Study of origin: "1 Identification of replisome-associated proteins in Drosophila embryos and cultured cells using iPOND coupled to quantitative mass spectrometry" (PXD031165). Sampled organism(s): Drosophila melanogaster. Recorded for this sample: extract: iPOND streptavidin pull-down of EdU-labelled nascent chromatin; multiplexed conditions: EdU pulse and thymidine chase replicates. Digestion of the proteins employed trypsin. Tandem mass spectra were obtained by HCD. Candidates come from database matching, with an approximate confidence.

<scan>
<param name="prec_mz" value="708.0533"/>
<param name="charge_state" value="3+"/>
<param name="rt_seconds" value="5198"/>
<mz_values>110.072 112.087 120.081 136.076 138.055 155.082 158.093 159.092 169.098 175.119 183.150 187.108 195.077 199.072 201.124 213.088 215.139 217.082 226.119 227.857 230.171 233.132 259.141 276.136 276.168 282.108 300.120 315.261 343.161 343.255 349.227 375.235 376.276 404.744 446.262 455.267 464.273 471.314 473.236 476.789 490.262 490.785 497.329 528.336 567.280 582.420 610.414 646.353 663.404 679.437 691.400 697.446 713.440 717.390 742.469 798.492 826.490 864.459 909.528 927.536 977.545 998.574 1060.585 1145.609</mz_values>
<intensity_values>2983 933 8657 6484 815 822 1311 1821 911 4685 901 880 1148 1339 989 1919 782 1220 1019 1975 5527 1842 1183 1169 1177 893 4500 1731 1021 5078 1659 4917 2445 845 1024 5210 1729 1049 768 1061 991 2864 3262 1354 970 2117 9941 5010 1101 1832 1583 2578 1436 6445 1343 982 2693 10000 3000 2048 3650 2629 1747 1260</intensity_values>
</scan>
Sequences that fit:
1) [+229.1629]-LPGISETAM[+15.9949]IFAGVDVTR | confident
Modified residues: a TMT 6/10/11-plex tag on the N-terminus and oxidation on M9
Elemental formula: C91[13C]4H157N22[15N]O29S
Monoisotopic mass: 2121.1343 Da
Explained intensity: 65%
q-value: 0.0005
Species: Drosophila melanogaster
Ions assigned:
112.087: immonium R-NH3
120.081: immonium F
155.082: int(PG)
158.093: y1-NH3
175.119: y1
199.072: int(SE-H2O)
201.124: int(IS)
217.082: int(SE)
230.171: whole tag
259.141: y2-NH3
276.136: int(FAG)
276.168: y2
315.261: a1
343.161: int(AGVD)
343.255: b1
375.235: y3
473.236: y4-NH3
490.262: y4
497.329: b3
582.420: a4
610.414: b4
646.353: y6
679.437: b5-H2O
697.446: b5
717.390: y7
798.492: a6
826.490: b6
864.459: y8
909.528: b7-H2O
927.536: b7
977.545: y9
998.574: b8
1060.585: y10-CH4SO
1145.609: b9